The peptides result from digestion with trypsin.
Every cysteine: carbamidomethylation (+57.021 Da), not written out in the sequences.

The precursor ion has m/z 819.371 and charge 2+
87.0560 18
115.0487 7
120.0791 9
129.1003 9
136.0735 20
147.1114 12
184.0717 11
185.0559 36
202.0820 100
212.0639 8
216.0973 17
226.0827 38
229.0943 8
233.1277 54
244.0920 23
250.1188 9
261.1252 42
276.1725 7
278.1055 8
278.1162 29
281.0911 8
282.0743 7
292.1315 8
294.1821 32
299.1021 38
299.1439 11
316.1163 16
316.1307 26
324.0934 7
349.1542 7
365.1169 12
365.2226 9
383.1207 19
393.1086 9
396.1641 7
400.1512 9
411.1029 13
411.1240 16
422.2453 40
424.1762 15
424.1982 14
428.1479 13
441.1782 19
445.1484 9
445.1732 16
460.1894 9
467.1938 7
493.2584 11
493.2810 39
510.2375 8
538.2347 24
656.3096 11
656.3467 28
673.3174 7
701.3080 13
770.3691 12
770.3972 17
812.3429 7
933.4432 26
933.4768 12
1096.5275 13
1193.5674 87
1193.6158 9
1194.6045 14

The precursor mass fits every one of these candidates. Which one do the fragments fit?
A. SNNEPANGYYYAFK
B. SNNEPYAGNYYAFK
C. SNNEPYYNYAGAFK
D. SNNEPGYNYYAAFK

C fits best. The b and y ion matches total 8 for A, 9 for B, 13 for C and 8 for D.

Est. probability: 99%
Ion assignments: 87.0560 -> imm(N), 120.0791 -> imm(F), 129.1003 -> y1-H2O, 136.0735 -> imm(Y), 147.1114 -> y1, 184.0717 -> b2-H2O, 185.0559 -> b2-NH3, 202.0820 -> b2, 216.0973 -> int. NE-CO, 226.0827 -> int. NE-H2O, 229.0943 -> int. NN, 233.1277 -> int. PY-CO, 244.0920 -> int. NE, 250.1188 -> int. YN-CO, 261.1252 -> int. PY, 276.1725 -> y2-H2O, 278.1162 -> int. YN, 292.1315 -> int. YAG, 294.1821 -> y2, 299.1021 -> b3-NH3, 316.1307 -> b3, 349.1542 -> int. NYA, 365.2226 -> y3, 422.2453 -> y4, 428.1479 -> b4-NH3, 441.1782 -> int. YYN, 445.1732 -> b4, 493.2810 -> y5, 538.2347 -> int. PYYN, 656.3467 -> y6, 701.3080 -> int. PYYNY, 770.3972 -> y7, 933.4432 -> y8, 1096.5275 -> y9, 1193.5674 -> y10